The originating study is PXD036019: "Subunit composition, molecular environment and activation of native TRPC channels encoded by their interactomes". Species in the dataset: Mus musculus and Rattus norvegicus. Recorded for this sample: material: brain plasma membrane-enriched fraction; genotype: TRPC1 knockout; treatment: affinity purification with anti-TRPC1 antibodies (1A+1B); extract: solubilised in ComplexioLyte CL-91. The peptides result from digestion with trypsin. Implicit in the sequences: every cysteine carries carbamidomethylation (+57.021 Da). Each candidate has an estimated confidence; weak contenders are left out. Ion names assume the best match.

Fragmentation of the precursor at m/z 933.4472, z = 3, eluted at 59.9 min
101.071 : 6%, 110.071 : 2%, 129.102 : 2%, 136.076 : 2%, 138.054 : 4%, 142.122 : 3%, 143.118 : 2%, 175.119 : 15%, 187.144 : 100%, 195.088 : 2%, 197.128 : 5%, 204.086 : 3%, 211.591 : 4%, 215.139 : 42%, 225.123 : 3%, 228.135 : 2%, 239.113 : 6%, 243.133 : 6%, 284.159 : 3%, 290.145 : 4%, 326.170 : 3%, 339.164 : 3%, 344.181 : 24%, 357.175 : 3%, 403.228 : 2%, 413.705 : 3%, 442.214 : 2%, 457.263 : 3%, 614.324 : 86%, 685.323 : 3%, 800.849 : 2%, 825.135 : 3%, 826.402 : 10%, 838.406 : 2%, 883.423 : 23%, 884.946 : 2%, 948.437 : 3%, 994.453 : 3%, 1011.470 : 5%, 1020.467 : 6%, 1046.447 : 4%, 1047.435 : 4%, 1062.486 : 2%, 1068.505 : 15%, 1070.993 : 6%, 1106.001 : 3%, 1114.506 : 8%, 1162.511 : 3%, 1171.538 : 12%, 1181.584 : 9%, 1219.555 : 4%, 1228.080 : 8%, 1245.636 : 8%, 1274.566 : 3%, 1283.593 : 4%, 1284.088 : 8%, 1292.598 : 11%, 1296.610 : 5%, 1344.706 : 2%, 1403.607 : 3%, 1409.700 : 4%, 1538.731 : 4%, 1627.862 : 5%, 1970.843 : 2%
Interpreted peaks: immonium Q 101.07; immonium H 110.07; immonium Y 136.08; y1 175.12; a2 187.14; internal GH 195.09; b2-H2O 197.13; b2 215.14; internal IE-H2O 225.12; internal LN 228.14; internal IE 243.13; y2 290.15; b3-H2O 326.17; internal ELN-H2O 339.16; b3 344.18; internal ELN 357.18; y3 403.23; y7 2+ 413.71; y8 2+ 442.21; b4 457.26; y5 614.32; b15-NH3 2+ 800.85; y7 826.40; y15 2+ 838.41; y8 883.42; y17 2+ 948.44; y9-NH3 994.45; y9 1011.47; y19 2+ 1020.47; y20-NH3 2+ 1062.49; y10 1068.51; y20 2+ 1070.99; y21-NH3 2+ 1106.00; y21 2+ 1114.51; y22-H2O 2+ 1162.51; y22 2+ 1171.54; y11 1181.58; y23-NH3 2+ 1219.56; y23 2+ 1228.08; y24-H2O 2+ 1283.59; y24-NH3 2+ 1284.09; y24 2+ 1292.60; y12 1296.61; y13 1409.70; y14 1538.73
Proposed peptides: {"TIELNSTGSYGHELDLGQGPDPNLDR": "99%"}
PTMs: none
Error: +1.5 ppm
Intensity explained: 88%
Protein match: Protein bassoon (Bsn, O88737)
Position in protein: 943-968
Stretches of unproven order: T1-I2, G8-S9, Y10-G11, P20-D21, P22-N23